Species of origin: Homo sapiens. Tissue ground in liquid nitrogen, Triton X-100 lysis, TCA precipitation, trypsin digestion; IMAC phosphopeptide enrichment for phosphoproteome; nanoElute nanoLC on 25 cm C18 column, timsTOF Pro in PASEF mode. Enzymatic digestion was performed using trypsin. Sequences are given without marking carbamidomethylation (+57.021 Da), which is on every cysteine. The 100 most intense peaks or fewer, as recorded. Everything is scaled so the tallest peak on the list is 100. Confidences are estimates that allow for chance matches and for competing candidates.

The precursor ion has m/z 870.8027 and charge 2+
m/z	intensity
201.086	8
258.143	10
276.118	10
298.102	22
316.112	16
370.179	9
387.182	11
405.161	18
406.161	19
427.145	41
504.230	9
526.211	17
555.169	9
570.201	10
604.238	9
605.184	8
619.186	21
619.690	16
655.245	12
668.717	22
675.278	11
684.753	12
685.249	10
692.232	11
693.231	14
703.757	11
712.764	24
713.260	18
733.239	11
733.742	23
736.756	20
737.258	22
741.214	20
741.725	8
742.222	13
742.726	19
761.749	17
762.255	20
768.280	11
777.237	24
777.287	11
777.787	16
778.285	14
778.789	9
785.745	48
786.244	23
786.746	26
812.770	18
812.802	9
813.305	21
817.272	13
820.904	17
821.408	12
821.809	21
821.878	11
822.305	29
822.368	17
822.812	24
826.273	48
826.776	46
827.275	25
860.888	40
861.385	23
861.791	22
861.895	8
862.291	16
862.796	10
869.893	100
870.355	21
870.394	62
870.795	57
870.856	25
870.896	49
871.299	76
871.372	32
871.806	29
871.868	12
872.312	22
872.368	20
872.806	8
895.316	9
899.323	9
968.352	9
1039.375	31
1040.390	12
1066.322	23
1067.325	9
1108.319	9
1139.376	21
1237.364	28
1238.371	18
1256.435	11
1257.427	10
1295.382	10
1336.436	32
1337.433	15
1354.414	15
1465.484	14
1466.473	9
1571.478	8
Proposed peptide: KEEEVT(ph)S(ph)EEDEEK - more likely than not
Precursor neutral mass: 1739.591 Da
Fragment ions: y10 (1354.41) | b2 +KE (258.14) | b3 +E (387.18) | b10 (1336.44) | b10++ (668.72) | b11 +E (1465.48) | b11++ (733.24) | y8-H2O (1108.32) | y10-H3PO4 (1256.44) | y11-NH3++ (733.74) | precursor-H3PO4++ (821.81) | precursor-H2O++ (861.79) | precursor-H3PO4++ M+1 (822.31) | precursor-H3PO4++ M+2 (822.81) | precursor-H2O++ M+1 (862.29) | precursor-H2O++ M+2 (862.80) | y10-H3PO4 M+1 (1257.43) | b10 M+1 (1337.43)